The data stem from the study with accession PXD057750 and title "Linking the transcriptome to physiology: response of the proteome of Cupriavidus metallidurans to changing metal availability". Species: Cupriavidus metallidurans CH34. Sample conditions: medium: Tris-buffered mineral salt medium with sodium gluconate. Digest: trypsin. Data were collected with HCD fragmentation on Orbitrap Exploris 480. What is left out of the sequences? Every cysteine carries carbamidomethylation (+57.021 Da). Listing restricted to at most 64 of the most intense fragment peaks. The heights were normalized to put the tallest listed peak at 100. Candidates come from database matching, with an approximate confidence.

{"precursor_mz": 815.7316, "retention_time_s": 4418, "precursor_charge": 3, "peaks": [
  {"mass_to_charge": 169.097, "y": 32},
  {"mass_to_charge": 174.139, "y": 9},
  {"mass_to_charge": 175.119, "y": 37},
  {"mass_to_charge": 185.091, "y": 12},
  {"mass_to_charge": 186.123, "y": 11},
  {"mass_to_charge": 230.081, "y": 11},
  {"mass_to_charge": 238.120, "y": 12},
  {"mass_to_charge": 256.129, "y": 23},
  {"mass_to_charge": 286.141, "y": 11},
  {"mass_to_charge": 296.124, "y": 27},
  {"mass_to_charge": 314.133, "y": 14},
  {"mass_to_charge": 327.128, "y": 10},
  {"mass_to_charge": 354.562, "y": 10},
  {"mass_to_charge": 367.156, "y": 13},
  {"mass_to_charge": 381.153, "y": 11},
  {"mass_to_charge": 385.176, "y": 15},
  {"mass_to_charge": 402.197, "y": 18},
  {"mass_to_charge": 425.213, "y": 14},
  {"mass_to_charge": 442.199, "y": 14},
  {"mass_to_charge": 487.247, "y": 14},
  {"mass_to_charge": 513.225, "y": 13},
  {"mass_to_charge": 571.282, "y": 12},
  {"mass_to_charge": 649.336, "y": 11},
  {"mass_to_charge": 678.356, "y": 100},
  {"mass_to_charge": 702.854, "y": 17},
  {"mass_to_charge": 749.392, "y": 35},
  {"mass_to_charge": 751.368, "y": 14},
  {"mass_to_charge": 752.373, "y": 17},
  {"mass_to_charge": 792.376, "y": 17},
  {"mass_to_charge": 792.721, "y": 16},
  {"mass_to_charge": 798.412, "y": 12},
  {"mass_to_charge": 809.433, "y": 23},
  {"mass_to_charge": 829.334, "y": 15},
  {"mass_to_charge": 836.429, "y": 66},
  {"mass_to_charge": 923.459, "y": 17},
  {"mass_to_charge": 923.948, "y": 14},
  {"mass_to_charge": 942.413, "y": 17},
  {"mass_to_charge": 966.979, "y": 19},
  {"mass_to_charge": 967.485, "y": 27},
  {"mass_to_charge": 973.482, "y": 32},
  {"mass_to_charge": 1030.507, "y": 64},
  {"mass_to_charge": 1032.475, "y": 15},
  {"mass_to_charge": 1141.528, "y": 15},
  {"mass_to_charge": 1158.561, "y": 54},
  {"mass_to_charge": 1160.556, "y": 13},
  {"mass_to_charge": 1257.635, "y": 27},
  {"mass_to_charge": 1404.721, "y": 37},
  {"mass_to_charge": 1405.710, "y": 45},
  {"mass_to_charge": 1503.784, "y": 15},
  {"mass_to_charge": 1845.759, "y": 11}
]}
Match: APSEQSGGDLVFVQGHSAPGVYSR
ID confidence: 99%
Other candidates: nothing close
Theoretical neutral mass: 2444.1721 Da; Error: +0.4 ppm; Explained intensity: 74%; Protein's organism: Cupriavidus metallidurans; Stretches of unproven order: A1-P2, G7-D9, P19-V21, Y22-S23
Fragment annotation: 175.12 is y1, 425.21 is y3, 678.36 is y6, 749.39 is y7, 836.43 is y8, 973.48 is y9, 487.25 is y9++, 1030.51 is y10, 1158.56 is y11, 1257.64 is y12, 1404.72 is y13, 702.85 is y13++, 1503.78 is y14, 923.46 is y18++, 966.98 is y19++, 169.10 is b2, 256.13 is b3, 385.18 is b4, 513.23 is b5, 829.33 is b9, 942.41 is b10, 1141.53 is y11-NH3, 571.28 is y11-NH3++, 238.12 is b3-H2O, 367.16 is b4-H2O, 923.95 is b19-H2O++, 185.09 is PS internal, 286.14 is GDL internal, 296.12 is PSE-H2O internal, 314.13 is PSE internal, 967.49 is y19++ 13C